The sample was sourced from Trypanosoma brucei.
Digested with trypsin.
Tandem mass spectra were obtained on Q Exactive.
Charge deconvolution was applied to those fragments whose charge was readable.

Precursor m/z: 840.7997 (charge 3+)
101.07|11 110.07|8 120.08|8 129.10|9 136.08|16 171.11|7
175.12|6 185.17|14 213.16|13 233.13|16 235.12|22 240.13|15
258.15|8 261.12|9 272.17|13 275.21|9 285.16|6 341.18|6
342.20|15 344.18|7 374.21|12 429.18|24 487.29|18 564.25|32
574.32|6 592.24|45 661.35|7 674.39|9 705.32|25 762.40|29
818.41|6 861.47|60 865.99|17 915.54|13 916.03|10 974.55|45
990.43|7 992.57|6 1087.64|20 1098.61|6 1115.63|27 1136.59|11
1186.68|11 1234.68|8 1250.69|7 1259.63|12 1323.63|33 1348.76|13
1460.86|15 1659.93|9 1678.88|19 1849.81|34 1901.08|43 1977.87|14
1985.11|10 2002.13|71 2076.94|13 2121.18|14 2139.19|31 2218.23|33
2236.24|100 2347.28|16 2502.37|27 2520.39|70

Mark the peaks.
175.12 [y1 +R], 272.17 [y2 +P], 1115.63 [y9], 1186.68 [y10 +A], 1659.93 [y14], 865.99 [y15++ +A], 1901.08 [y17 +AV], 2002.13 [y18 +T], 2139.19 [y19 +H], 2236.24 [y20 +P], 285.16 [b3 +VGQ], 861.47 [b9], 1136.59 [b11 +QF], 1098.61 [y9-NH3], 1985.11 [y18-NH3], 992.57 [y18-H2O++], 2121.18 [y19-H2O], 2218.23 [y20-H2O], 2347.28 [y21-NH3], 129.10 [a2], 2520.39 [precursor], 171.11 [AV internal], 185.17 [LV-CO internal], 213.16 [LV internal], 235.12 [PH internal], 101.07 [imm Q], 110.07 [imm H], 120.08 [imm F], 136.08 [imm Y]

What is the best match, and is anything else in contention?
* VGQPHTAVAQFVVAPLVTNYRPR - 99%

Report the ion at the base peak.
The peak at m/z 2236.24 comes from y20, that is, the last 20 residues (PHTAVAQFVVAPLVTNYRPR), charge 1+.

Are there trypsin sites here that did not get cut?
Count: 0.

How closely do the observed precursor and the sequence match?
A theoretical m/z of 840.7993 puts the error at +0.5 ppm.